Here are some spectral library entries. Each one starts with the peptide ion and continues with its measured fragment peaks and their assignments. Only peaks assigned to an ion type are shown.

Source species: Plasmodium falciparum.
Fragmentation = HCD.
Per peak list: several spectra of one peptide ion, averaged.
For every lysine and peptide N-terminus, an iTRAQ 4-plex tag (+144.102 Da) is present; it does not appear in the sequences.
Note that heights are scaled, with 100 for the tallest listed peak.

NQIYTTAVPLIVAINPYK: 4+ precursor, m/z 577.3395
136.076	63	imm Y
145.109	14	tag ion
183.150	46	int(PL-CO)
211.145	67	int(PL)
228.135	12	int(IN)
259.153	6	b1+
276.170	19	y3++
291.216	100	y1+
324.230	36	int(PLI)
381.251	10	int(AVPL)
387.212	28	b2+
423.298	17	int(VPLI)
454.281	32	y2+
472.299	6	a3+
494.336	24	int(PLIVA)
500.298	55	b3+
501.293	11	b3+ M+1
551.334	92	y3+
648.348	8	y4-NH3+
663.362	26	b4+
665.377	27	y4+
746.400	15	b5-H2O+
764.403	7	b5+
778.460	12	y5+
847.447	21	b6-H2O+
849.505	14	y6+
918.485	18	b7-H2O+
936.496	11	b7+
948.570	11	y7+
1035.564	10	b8+
Match probability: 99%

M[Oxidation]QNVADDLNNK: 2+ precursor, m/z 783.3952
145.107	43	tag ion
291.214	52	y1+
292.143	35	b1+
356.204	13	b2-CH4SO+
388.235	10	y2-NH3+
405.256	50	y2+
470.245	51	b3-CH4SO+
502.270	14	y3-NH3+
519.302	38	y3+
534.244	26	b3+
569.315	27	b4-CH4SO+
570.309	9	b4-CH4SO+ M+1
605.311	9	a4+
632.383	55	y4+
633.314	24	b4+
640.353	18	b5-CH4SO+
747.406	33	y5+
751.394	100	precursor-CH4SO++
755.385	23	b6-CH4SO+
774.875	16	precursor-NH3++
862.442	26	y6+
870.407	23	b7-CH4SO+
933.470	59	y7+
934.487	17	y7+ M+1
1032.545	18	y8+
1146.586	18	y9+
1256.648	11	y10-H2O+
1257.618	21	y10-NH3+
Match probability: 99%